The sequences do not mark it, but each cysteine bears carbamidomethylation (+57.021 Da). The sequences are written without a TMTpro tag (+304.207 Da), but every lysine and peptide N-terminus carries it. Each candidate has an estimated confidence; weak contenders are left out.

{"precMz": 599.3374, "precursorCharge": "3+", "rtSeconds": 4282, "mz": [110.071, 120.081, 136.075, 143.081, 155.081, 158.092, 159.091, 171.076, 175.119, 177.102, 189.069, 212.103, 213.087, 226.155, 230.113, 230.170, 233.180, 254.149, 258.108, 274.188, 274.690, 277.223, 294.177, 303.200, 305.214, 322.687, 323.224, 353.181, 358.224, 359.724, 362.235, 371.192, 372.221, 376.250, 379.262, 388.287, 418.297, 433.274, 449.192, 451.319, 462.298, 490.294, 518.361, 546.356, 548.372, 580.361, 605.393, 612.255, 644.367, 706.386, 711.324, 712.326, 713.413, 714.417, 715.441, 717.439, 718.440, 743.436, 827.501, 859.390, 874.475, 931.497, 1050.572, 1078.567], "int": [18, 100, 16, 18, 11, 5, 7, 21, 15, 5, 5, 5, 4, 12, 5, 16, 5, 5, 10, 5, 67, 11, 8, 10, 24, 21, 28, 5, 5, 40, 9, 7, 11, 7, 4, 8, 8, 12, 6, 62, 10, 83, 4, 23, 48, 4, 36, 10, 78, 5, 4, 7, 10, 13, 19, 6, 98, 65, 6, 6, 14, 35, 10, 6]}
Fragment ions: {"451.32": "y1", "548.37": "y2", "274.69": "y2(2+)", "605.39": "y3", "303.20": "y3(2+)", "718.44": "y4", "359.72": "y4(2+)", "362.24": "b1", "490.29": "b2", "644.37": "b4", "743.44": "b5", "874.48": "b6", "931.50": "b7", "1078.57": "b8", "462.30": "a2", "715.44": "a5", "1050.57": "a8", "143.08": "int(P(+15.99)G-CO)", "155.08": "int(PG)", "171.08": "int(P(+15.99)G)", "189.07": "int(MG)", "254.15": "int(PGV)", "120.08": "immonium F", "305.21": "cleaved tag"}
Proposed sequence: GQPGVMGFP(+15.99)GPK (very strong)
Calculated mass: 1794.9948 Da
Precursor error: -2.4 ppm
Intensity explained: 71%
Residues whose order the peaks leave open: P3-G4

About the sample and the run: Species sampled: Homo sapiens. The protein sample was treated with trypsin for digestion. MS2 spectra: HCD, acquired on Orbitrap Exploris 480.